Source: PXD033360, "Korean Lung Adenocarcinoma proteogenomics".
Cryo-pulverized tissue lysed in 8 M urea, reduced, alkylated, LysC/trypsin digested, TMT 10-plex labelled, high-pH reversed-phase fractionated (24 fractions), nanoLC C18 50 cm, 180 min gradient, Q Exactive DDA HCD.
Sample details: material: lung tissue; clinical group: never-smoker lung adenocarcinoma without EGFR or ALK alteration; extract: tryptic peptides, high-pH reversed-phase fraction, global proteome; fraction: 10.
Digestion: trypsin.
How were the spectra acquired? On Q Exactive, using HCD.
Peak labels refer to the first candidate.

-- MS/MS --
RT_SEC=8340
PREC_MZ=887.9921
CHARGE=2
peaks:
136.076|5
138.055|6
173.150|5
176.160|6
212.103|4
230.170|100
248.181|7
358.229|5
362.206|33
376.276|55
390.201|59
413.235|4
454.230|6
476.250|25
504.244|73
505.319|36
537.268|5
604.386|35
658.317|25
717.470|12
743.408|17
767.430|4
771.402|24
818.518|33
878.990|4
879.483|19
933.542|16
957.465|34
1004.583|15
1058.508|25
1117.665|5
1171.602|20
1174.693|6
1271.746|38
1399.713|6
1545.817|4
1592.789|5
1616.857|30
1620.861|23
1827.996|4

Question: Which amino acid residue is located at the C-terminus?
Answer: K = lysine.

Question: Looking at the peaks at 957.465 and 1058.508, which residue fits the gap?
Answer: Gap of 101.043 observed, consistent with residue mass 101.048 for threonine (T).

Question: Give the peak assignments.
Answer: 212.103 [int(NP)] | 230.170 [whole tag] | 362.206 [a1] | 376.276 [y1] | 390.201 [b1] | 454.230 [int(PGLAD)] | 476.250 [a2] | 504.244 [b2] | 505.319 [y2] | 604.386 [y3] | 658.317 [b4] | 717.470 [y4] | 743.408 [a5] | 771.402 [b5] | 818.518 [y5] | 878.990 [precursor-18^2+] | 879.483 [precursor-17^2+] | 933.542 [y6] | 957.465 [b7] | 1004.583 [y7] | 1058.508 [b8] | 1117.665 [y8] | 1171.602 [b9] | 1174.693 [y9] | 1271.746 [y10] | 1399.713 [b11]

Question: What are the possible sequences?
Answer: [TMT6plex]-C[Carbamidomethyl]NPGLADTIVEK[TMT6plex] 0.99

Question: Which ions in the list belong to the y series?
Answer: y1, y2, y3, y4, y5, y6, y7, y8, y9 and y10.

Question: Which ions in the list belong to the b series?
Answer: b1, b2, b4, b5, b7, b8, b9 and b11.

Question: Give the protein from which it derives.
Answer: Glycogen phosphorylase, brain form (PYGB, P11216), residues 496 to 507.

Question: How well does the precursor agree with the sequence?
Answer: Error -0.2 ppm vs. calculated m/z 887.9923.